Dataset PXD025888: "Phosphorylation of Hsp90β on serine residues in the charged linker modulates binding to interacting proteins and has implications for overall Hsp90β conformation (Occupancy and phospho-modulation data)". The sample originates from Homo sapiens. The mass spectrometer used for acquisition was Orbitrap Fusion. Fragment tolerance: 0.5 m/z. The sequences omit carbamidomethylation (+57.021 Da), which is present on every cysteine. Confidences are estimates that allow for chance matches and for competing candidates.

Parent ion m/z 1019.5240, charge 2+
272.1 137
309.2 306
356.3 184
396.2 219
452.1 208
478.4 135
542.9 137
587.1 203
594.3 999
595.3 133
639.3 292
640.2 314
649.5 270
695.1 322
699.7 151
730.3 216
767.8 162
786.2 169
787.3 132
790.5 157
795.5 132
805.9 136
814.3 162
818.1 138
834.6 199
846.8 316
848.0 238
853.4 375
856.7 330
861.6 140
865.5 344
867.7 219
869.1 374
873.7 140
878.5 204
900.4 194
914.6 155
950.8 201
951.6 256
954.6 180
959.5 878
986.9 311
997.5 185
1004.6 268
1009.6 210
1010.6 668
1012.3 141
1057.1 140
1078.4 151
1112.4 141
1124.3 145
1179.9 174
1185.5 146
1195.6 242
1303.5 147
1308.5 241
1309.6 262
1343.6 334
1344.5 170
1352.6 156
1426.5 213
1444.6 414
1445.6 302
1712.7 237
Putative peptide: R[Label:13C(6)15N(4)]VGEQDSAPTQEK[Label:13C(6)15N(2)]PTSPGK[Label:13C(6)15N(2)] - 0.99
PTMs: a heavy SILAC label on R1, a heavy SILAC label on K13 and a heavy SILAC label on K19 | Elemental formula: C65[13C]18H138N18[15N]8O32 | Monoisotopic mass: 2037.0337 Da | Explained intensity: 38% | Bond coverage: 7 of 18 | Species: Homo sapiens | Measured neutral mass: 2037.033 Da | Order not fixed by the main ion series: R1-E4, Q5-D6, S7-A8, P9-E12, P14-T15, P17-K19
Identified fragments:
- 309.2: y3
- 396.2: y4
- 452.1: b4
- 594.3: y6
- 595.3: y6+i
- 695.1: b6
- 730.3: y7
- 853.4: b8
- 865.5: b16²⁺
- 1010.6: p-H2O²⁺
- 1185.5: y11
- 1308.5: b12
- 1343.6: y13
- 1344.5: y13+i
- 1426.5: b13-H2O
- 1444.6: b13
- 1445.6: b13+i
- 1712.7: b16-NH3